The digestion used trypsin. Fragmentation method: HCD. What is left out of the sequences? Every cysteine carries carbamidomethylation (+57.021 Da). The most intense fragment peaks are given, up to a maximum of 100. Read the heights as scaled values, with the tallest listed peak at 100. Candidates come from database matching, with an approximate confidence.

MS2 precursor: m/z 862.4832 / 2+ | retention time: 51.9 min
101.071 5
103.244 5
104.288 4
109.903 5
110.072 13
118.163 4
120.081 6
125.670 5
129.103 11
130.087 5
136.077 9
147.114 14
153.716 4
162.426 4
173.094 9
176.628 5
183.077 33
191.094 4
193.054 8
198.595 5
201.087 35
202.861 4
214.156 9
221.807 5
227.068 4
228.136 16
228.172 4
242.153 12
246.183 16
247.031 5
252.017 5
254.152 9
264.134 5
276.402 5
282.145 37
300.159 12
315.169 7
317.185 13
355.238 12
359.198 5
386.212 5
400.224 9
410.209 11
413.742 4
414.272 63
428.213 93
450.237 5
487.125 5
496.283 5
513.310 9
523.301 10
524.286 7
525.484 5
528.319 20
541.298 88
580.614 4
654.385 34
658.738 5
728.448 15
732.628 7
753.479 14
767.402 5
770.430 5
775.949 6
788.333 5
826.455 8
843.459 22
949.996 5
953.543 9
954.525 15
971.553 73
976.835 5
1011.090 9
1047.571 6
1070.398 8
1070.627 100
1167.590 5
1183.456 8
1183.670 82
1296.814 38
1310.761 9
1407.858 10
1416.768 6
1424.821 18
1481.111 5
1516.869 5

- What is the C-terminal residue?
  Lysine, written K.

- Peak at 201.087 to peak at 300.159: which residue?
  A difference of 99.072 is observed; it matches valine (V), residue mass 99.068.

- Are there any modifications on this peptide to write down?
  Yes, as follows: acetylation on the N-terminus.

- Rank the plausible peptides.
  [Acetyl]-ASVQLLVQDSLNPAVK 0.99

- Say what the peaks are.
  b4 428.213
b5 541.298
y11 1183.670
y4 414.272
b3-18 282.145
b2 201.087
b6 654.385
b2-18 183.077
y8 843.459
y5 528.319
y13 1424.821
y2 246.183
internal VQ 228.136
y1 147.114
b3 300.159
internal QL 242.153
internal QLL 355.238
y1-18 129.103
b4-18 410.209
internal QL-28 214.156
a2 173.094
internal SVQ 315.169
y1-17 130.087
imm Q 101.071
y2-18 228.172

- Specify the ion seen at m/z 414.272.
  The peak at m/z 414.272 is y4: the last 4 residues (PAVK), charge 1+.

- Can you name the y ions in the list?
  y1, y2, y4, y5, y8, y11 and y13.